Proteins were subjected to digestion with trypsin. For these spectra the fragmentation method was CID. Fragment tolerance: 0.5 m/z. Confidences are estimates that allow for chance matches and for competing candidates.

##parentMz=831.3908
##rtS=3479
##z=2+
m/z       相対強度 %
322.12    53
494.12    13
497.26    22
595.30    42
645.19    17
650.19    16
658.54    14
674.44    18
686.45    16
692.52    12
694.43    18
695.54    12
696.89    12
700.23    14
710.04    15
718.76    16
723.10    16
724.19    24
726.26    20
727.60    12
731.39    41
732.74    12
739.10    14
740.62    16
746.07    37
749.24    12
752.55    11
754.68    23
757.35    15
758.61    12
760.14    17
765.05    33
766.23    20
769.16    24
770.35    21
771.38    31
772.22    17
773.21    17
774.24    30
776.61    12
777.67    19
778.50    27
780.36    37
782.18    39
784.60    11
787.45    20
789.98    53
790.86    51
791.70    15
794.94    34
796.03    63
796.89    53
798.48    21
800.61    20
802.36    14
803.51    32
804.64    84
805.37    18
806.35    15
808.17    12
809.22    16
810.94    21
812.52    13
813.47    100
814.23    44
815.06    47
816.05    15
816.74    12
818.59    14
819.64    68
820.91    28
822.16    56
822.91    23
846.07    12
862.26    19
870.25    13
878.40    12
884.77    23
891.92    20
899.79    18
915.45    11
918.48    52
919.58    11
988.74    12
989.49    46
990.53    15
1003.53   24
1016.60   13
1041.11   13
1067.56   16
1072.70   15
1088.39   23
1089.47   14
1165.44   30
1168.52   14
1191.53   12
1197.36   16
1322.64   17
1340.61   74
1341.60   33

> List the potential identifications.
SLEEDVASHVTGDFR
Confidence: 99%
Competing matches: none found

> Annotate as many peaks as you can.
{"y2": 322.12, "y4": 494.12, "y5": 595.30, "y6": 694.43, "y8": 918.48, "y9": 989.49, "y13²⁺": 731.39, "b10": 1067.56, "b11": 1168.52, "b13": 1340.61, "b13-H2O": 1322.64, "prec-H2O²⁺": 822.16, "y8 isotope": 919.58, "y9 isotope": 990.53, "b13 isotope": 1341.60}

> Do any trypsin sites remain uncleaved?
No.

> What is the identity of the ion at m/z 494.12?
The peak at m/z 494.12 is assigned to y4, which represents the last 4 residues (GDFR), charge 1+.

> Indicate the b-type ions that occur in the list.
b10, b11 and b13.